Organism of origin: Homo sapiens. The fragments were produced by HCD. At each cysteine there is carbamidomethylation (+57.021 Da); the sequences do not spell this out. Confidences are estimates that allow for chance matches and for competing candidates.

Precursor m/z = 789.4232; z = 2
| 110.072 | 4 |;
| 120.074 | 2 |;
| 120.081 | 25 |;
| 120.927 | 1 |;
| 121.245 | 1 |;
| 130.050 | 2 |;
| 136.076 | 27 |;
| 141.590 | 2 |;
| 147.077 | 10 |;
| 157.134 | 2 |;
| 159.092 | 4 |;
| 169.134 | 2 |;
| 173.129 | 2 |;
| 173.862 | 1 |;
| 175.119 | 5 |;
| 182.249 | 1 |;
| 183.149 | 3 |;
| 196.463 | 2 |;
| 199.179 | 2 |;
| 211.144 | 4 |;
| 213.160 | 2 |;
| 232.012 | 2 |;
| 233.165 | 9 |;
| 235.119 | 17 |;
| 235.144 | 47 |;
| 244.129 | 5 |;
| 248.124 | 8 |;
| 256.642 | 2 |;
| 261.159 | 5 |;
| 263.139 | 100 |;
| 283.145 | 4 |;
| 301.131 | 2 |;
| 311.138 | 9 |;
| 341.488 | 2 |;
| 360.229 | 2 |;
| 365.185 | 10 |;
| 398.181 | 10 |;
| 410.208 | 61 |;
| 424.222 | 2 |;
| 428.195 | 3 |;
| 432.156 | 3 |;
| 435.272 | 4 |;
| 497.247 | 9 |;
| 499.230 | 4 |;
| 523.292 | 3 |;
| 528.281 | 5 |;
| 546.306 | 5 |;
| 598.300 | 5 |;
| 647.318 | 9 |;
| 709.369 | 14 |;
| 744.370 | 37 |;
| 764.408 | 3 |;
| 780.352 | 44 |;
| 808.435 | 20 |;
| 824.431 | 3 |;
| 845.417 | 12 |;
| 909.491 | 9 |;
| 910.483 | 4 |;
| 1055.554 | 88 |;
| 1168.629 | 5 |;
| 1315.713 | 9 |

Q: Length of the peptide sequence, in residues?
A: 13 residues in total.

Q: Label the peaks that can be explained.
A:
mz,ion
147.077,y1
248.124,y2
647.318,y5
744.370,y6
845.417,y7
1055.554,y9
528.281,y9^2+
1168.629,y10
1315.713,y11
263.139,b2
410.208,b3
523.292,b4
130.050,y1-NH3
235.144,a2
183.149,LP-CO internal
211.144,LP internal
233.165,FL-CO internal
235.119,PH internal
261.159,FL internal
283.145,YF-CO internal
301.131,HY internal
311.138,YF internal
398.181,PHY internal
424.222,YFL internal
499.230,TPHY internal
546.306,PITPH internal
598.300,PHYVT internal
709.369,PITPHY internal
110.072,Imm-H
120.081,Imm-F
136.076,Imm-Y

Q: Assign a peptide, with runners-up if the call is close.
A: VYFLPITPHYVTQ, probability 0.99

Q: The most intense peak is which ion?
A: m/z 263.139 = b2; the first 2 residues (VY), charge 1+.

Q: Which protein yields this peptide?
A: Multifunctional protein CAD (CAD, P27708), residues 450 to 462.

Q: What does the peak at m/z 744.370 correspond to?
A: That peak, m/z 744.370, is y6: the last 6 residues (PHYVTQ), charge 1+.

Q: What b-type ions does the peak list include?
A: b2, b3 and b4.